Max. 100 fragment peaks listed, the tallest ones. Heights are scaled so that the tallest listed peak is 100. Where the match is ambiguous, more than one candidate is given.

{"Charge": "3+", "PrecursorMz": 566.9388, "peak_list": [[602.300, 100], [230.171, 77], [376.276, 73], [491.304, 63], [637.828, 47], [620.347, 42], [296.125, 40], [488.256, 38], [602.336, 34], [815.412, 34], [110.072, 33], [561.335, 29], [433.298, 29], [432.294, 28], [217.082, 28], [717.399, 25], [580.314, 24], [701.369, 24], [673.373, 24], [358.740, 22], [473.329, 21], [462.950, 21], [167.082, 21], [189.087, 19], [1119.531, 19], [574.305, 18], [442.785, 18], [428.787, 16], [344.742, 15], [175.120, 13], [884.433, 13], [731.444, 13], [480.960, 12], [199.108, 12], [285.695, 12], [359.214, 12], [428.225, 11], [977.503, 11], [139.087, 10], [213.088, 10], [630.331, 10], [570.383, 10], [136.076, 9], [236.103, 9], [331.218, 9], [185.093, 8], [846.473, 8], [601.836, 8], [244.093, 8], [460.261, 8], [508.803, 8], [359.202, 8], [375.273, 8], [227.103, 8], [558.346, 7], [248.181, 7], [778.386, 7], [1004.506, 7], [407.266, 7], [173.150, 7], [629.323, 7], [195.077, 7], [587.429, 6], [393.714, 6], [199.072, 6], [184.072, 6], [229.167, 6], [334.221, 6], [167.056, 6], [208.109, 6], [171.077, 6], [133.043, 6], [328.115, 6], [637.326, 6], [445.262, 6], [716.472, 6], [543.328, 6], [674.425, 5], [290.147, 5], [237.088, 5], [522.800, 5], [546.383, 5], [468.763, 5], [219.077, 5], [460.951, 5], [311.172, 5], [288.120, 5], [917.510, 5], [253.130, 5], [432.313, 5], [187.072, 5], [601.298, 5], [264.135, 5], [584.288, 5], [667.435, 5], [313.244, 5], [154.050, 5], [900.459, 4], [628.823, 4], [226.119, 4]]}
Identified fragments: 376.276 [y1+ +K(tmt)] | 491.304 [y2+ +D] | 620.347 [y3+ +E] | 717.399 [y4+ +P] | 359.202 [y4++] | 359.214 [b1+ +(tmt)-E] | 488.256 [b2+ +E] | 602.300 [b3+ +N] | 701.369 [b4+ +V] | 815.412 [b5+ +N] | 602.336 [y3-H2O+] | 393.714 [y5-H3PO4++] | 900.459 [y6-H3PO4+] | 584.288 [b3-H2O+] | 884.433 [b6-H3PO4+] | 331.218 [a1+] | 460.261 [a2+] | 574.305 [a3+] | 673.373 [a4+] | 230.171 [cleaved tag]
Candidate: (tmt)-EENVNS(ph)PEDK(tmt)
Reliability: very strong, 99%
Also possible: nothing close
Modifications: a TMT 6/10/11-plex tag on the N-terminus, phosphorylation on S6 and a TMT 6/10/11-plex tag on K10
Formula: C62[13C]8H114N15[15N]2O29P
Precursor mass error: +1.8 ppm
Share of listed intensity explained: 41%
Cleavages seen: 9 of 9
From protein: Transcriptional regulator ATRX (Atrx, Q61687)
Protein positions: 907-916
Species: Mus musculus
Measured neutral mass: 1697.795 Da

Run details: This sample is of Mus musculus origin. Recorded for this sample: strain: C57BL/6J; material: pancreatic islets.